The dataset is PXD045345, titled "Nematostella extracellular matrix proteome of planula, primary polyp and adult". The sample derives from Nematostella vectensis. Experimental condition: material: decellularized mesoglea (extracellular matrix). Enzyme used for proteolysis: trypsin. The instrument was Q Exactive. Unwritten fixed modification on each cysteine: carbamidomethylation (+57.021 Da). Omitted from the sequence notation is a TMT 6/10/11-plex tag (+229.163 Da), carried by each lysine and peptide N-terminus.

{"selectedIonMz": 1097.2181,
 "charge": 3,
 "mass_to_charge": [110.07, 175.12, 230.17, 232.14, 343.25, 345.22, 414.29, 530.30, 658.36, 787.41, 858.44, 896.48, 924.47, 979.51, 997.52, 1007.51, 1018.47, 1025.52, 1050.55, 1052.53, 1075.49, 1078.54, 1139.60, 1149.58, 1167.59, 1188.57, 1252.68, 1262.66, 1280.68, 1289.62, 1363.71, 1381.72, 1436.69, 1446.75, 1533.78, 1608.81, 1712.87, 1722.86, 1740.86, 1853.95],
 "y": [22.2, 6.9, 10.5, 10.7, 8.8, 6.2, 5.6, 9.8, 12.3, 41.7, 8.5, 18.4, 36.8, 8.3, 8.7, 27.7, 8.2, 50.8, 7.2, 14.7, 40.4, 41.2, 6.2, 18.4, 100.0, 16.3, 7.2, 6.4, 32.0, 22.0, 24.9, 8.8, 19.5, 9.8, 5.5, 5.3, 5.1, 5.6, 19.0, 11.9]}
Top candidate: IASGNDHTAALTTSGNLFTLGCAEQGQLGR
Assignment confidence: high, 95%
Not ruled out: none
Modifications: only the fixed ones; Molecular formula: C135[13C]4H226N41[15N]O48S; Precursor error: -1.1 ppm; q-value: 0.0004; From protein: RCC1-like domain-containing protein (NEMVEDRAFT_v1g237483, A7SSP6); Location: 193-222; Observed mass: 3288.632 Da
Annotated peaks: 110.07: imm. H, 175.12: y1, 230.17: tag ion, 232.14: y2, 343.25: b1, 345.22: y3, 414.29: b2, 530.30: y5, 658.36: y6, 787.41: b6, 858.44: y8, 896.48: a7, 924.47: b7, 997.52: a8, 1007.51: b8-H2O, 1018.47: y9, 1025.52: b8, 1075.49: y10, 1078.54: b9-H2O, 1139.60: a10, 1149.58: b10-H2O, 1167.59: b10, 1188.57: y11, 1252.68: a11, 1262.66: b11-H2O, 1280.68: b11, 1289.62: y12, 1363.71: b12-H2O, 1381.72: b12, 1436.69: y13, 1608.81: b15-H2O, 1712.87: a16, 1722.86: b16-H2O, 1740.86: b16, 1853.95: b17